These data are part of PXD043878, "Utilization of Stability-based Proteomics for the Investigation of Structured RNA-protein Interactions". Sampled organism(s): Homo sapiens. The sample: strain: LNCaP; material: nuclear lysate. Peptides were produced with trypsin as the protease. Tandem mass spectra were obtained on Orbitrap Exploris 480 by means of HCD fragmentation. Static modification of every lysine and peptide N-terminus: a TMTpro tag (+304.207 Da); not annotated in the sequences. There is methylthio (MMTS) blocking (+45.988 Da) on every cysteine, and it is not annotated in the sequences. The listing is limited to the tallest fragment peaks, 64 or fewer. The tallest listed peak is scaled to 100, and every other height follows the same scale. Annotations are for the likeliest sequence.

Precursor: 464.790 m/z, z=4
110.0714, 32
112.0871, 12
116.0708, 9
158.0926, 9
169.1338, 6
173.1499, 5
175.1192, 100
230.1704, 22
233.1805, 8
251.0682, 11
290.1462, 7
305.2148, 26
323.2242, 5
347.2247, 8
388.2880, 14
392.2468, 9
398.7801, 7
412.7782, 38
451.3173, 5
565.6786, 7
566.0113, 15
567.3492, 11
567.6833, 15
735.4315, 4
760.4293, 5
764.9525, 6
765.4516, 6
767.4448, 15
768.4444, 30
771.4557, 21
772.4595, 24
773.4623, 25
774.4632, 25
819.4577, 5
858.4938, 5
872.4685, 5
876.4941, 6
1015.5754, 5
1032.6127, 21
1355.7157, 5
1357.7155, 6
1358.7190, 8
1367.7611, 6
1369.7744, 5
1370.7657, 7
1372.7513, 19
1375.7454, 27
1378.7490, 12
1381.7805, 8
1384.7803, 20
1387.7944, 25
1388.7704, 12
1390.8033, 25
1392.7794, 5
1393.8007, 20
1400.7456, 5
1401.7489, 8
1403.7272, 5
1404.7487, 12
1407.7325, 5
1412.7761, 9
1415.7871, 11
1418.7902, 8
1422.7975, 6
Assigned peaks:
175.12 y1 +R
290.15 y2 +D
1032.61 y6
392.25 b1 +S
412.78 b2²⁺ +K
158.09 y1-NH3
819.46 y4-NH3
112.09 immonium R-NH3
305.21 cleaved tag
Hits:
1. SKPVNKDR - strong
PTMs: only the fixed ones | Monoisotopic mass: 1855.1461 Da | Protein match: Small nuclear ribonucleoprotein Sm D2 (SNRPD2, P62316) | Species: Homo sapiens | Order not shown by the fragments: P3-K6